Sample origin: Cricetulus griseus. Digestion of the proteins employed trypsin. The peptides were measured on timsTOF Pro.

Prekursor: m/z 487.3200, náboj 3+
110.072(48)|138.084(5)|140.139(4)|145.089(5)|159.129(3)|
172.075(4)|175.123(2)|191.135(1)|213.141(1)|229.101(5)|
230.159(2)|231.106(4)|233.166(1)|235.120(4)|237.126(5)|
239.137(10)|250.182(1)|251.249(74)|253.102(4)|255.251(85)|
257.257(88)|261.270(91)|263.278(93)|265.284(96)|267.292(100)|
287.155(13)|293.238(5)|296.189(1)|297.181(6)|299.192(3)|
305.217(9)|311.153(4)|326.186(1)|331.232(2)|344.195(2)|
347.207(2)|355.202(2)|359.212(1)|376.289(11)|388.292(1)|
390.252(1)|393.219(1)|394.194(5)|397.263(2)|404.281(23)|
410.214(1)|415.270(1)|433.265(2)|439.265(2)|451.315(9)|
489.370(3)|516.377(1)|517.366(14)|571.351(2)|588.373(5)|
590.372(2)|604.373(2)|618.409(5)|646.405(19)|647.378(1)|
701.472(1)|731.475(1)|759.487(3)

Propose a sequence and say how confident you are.
1) [TMTpro]-VIEILHK[TMTpro] (near certain, 98%)

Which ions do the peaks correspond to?
Imm-H 110.072, a1 376.289, b1 404.281, y1 451.315, a2 489.370, b2 517.366, y2-NH3 571.351, y2 588.373, a3 618.409, b3 646.405, y3 701.472, b4 759.487

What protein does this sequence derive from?
Peroxisomal multifunctional enzyme type 2 (H671_2g5588, A0A061IM51), residues 295 to 301 (other genes whose proteins hold it: 2).

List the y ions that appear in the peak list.
y1, y2 and y3.

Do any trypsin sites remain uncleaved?
No missed sites.